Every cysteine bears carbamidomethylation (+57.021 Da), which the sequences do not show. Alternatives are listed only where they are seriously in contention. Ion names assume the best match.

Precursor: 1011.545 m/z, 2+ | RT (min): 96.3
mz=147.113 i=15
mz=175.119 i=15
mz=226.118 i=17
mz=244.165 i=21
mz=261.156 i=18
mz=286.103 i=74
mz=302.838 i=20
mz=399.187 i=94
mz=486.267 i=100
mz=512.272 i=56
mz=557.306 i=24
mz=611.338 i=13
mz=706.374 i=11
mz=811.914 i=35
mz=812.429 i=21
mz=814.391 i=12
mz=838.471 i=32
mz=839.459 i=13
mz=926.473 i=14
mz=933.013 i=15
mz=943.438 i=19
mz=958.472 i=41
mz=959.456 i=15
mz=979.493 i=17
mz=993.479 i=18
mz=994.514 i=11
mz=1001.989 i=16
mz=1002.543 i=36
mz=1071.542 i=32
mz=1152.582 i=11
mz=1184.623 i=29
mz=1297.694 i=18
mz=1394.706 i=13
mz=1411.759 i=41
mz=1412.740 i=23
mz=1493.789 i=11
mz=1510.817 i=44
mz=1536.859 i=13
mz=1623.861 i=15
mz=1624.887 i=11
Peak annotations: y1 147.11, int PQ 226.12, y2 261.16, b2 286.10, b3 399.19, y4 486.27, b4 512.27, y5 557.31, b5 611.34, y12(2+) 706.37, b7 838.47, y16(2+) 933.01, y8 943.44, prec-H2O(2+) 1002.54, y9 1071.54, y10 1184.62, y11 1297.69, y12-NH3 1394.71, y12 1411.76, y13-NH3 1493.79, y13 1510.82
Peptide call: [+42.0106]-DQLIVNLLKEEQAPQNK
Estimated probability: 0.90
Modified residues: acetylation on the N-terminus
Molecular formula: C88H148N24O30
Calculated mass: 2021.0793 Da
Cleavages seen: 13 of 16
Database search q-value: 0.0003
Protein: L-lactate dehydrogenase A chain (Ldha, P06151)
Location: 6-22
Taxon: Mus musculus
Observed mass: 2021.075 Da
Order not fixed by the main ion series: E10-Q12, P14-Q15

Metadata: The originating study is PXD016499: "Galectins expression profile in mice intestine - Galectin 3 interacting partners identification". Origin (species): Mus musculus. The sample: strain: C57BL/6; material: jejunum enterocytes. Proteolysis was carried out with trypsin. Ion dissociation was performed by HCD.